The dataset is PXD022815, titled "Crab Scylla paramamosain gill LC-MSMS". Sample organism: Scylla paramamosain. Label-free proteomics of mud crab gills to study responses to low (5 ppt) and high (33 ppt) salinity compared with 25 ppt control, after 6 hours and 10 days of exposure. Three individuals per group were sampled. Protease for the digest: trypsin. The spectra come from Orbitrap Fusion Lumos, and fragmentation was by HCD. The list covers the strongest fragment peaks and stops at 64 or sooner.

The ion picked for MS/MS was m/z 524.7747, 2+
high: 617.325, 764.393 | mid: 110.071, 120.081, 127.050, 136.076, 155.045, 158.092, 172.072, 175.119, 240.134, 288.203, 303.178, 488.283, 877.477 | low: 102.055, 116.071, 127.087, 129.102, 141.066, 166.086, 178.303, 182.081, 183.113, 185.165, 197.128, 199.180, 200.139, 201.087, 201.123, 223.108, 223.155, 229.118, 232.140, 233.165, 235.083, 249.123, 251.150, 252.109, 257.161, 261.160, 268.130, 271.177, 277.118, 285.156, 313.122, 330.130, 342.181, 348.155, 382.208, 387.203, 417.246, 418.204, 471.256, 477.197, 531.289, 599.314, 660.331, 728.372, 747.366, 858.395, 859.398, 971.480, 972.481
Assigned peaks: y1 175.119 | y2 288.203 | y3 417.246 | y4 488.283 | y5 617.325 | y6 764.393 | y7 877.477 | b2 172.072 | b3 285.156 | y1-NH3 158.092 | y2-NH3 271.177 | y4-NH3 471.256 | y5-H2O 599.314 | y6-NH3 747.366 | b2-NH3 155.045 | b3-NH3 268.130 | a3 257.161 | internal EA 201.087 | internal IF-CO 233.165 | internal FE-CO 249.123 | internal IF 261.160 | internal FE 277.118 | internal EAE 330.130 | internal FEA 348.155 | internal FEAE 477.197 | imm(E) 102.055 | imm(F) 120.081
Possible peptides:
1. GNIFEAEIR (confident)
Modified residues: none
Explained intensity: 70%
Bond coverage: 7 of 8
Taxon: Scylla paramamosain
Residues the ladder does not order: G1-N2